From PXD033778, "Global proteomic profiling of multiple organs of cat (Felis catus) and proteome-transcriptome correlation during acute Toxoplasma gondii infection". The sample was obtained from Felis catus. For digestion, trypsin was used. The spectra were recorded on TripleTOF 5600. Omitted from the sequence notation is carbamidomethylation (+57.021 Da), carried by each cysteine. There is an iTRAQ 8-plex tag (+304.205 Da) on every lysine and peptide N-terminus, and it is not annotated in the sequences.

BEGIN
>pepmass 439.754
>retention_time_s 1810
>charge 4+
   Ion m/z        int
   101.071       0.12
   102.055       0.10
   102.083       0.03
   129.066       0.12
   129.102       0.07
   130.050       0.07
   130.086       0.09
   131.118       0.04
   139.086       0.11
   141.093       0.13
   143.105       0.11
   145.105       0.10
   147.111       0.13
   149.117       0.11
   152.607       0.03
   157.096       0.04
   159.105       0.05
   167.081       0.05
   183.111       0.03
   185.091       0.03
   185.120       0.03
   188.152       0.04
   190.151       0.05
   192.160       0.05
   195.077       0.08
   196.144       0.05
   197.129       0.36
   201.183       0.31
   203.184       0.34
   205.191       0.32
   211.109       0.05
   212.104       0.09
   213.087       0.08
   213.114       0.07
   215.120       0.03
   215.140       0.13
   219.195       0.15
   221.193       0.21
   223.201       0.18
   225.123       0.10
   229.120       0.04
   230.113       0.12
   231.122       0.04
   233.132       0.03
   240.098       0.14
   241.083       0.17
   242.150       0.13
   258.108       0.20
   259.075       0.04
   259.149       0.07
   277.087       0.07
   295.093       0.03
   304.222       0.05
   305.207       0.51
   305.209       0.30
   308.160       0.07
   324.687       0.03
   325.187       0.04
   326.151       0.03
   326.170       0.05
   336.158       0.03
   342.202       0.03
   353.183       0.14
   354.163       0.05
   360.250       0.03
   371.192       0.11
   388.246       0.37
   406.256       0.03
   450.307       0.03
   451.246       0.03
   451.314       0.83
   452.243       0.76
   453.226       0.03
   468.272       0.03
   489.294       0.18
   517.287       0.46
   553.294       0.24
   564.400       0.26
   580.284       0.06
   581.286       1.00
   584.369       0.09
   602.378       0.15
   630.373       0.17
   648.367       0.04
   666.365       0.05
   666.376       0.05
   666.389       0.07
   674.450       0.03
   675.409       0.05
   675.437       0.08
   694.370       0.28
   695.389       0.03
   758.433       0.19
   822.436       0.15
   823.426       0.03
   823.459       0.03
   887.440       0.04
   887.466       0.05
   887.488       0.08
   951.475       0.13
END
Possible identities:
* M(+15.99)EIQEIQLK, 50%
* M(+15.99)ELQEIQLK, 50%
Measured neutral mass: 1754.987 Da
Peaks accounted for (best match):
| m/z | ion |
|---|---|
| 581.286 | b2 |
| 451.314 | y1 |
| 452.243 | b1 |
| 517.287 | b2-CH4SO |
| 305.209 | whole tag |
| 694.370 | b3 |
| 564.400 | y2 |
| 553.294 | a2 |
| 758.433 | b4-CH4SO |
| 630.373 | b3-CH4SO |
| 822.436 | b4 |
| 951.475 | b5 |
| 101.071 | immonium Q |
| 371.192 | int(EIQ) |
| 102.055 | immonium E |
| 675.437 | y3-NH3 |
| 887.466 | b5-CH4SO |
| 666.376 | a3 |
| 674.450 | y3-H2O |